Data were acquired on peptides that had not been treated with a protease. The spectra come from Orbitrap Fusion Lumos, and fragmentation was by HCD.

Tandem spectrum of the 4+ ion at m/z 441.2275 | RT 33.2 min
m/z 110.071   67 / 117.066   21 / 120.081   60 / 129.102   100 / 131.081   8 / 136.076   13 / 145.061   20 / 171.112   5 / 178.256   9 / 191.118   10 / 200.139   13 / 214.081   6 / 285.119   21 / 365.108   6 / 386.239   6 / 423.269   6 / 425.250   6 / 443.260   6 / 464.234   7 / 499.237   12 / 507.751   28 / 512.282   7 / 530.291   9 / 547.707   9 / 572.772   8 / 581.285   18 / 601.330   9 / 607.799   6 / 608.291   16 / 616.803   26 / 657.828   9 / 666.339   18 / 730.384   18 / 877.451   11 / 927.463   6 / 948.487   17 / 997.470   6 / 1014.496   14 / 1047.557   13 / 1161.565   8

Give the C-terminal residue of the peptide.
Glutamate (E)

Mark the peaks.
285.119 y2, 927.463 y8, 464.234 y8++, 1014.496 y9, 507.751 y9++, 1161.565 y10, 581.285 y10++, 616.803 y11++, 666.339 y12++, 730.384 y13++, 145.061 b2, 530.291 b6, 601.330 b7, 997.470 y9-NH3, 499.237 y9-NH3++, 572.772 y10-NH3++, 607.799 y11-H2O++, 608.291 y11-NH3++, 657.828 y12-NH3++, 214.081 b3-H2O, 512.282 b6-H2O, 117.066 a2, 171.112 int(VA), 200.139 int(AK), 386.239 int(SAKV), 110.071 imm H, 120.081 imm F

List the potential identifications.
SGSAKVAFSAIRSTNHE
Chance of being right: 99%
Runners-up: n/a

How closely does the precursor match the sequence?
Calculated m/z: 441.2274; error: +0.2 ppm.

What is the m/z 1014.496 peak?
The peak at m/z 1014.496 comes from y9, that is, the last 9 residues (SAIRSTNHE), charge 1+.

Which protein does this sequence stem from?
Cerebellin-1 (CBLN1, P23435), residues 57 to 73.

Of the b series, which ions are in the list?
b2, b6 and b7.